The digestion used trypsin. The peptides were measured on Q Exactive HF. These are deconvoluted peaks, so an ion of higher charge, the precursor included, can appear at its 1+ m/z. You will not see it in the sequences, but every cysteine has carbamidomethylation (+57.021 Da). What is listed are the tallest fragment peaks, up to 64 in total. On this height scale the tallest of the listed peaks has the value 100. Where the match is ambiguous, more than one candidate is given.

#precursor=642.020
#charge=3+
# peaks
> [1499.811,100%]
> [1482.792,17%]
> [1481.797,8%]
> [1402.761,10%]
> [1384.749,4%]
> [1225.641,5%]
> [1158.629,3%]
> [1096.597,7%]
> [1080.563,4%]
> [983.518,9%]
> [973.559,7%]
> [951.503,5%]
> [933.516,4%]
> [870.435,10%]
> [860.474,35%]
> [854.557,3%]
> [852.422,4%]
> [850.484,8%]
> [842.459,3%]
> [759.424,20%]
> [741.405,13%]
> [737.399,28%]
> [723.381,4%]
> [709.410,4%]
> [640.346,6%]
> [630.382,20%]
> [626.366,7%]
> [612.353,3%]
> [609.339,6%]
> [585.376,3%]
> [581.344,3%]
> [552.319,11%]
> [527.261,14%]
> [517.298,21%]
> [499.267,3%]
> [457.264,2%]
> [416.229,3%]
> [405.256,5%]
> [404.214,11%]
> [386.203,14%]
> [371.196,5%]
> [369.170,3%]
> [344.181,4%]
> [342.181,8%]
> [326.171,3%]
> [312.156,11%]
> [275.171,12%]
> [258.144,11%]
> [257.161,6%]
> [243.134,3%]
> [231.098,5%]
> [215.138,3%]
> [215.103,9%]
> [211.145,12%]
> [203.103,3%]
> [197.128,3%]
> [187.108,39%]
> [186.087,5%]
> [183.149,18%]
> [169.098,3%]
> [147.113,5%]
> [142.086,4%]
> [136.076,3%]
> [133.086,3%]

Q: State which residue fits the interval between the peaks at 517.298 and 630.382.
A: Gap: 113.084 | Match: leucine or isoleucine (L/I) | Residue mass: 113.084

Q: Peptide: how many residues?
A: The peptide has 17 residues.

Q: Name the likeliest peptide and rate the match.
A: DVPLPPFGQLTEIIEQK
Reliability: firm, 99%
Alternatives: n/a

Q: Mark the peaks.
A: y1 147.113 | int. PL-CO 183.149 | int. GQ 186.087 | a2 187.108 | int. VP 197.128 | int. TE-CO 203.103 | int. PL 211.145 | b2 215.103 | int. LT 215.138 | int. TE 231.098 | int. EI 243.134 | y2-H2O 257.161 | y2-NH3 258.144 | y2 275.171 | b3 312.156 | int. LTE-H2O 326.171 | int. PPF 342.181 | int. LTE 344.181 | y3-H2O 386.203 | y3 404.214 | int. LTEI 457.264 | y4 517.298 | int. PPFGQ 527.261 | int. PLPPF 552.319 | int. PLPPFG 609.339 | y5 630.382 | int. PPFGQL 640.346 | y6 759.424 | y7-H2O 842.459 | y7 860.474 | b9 951.503 | y8 973.559 | y10 1158.629 | y12-H2O 1384.749 | y12 1402.761 | y13-H2O 1481.797 | y13-NH3 1482.792 | y13 1499.811

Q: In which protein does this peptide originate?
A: Amidase domain-containing protein (SMACR_07005, A0A8S8ZT19), residues 398 to 414.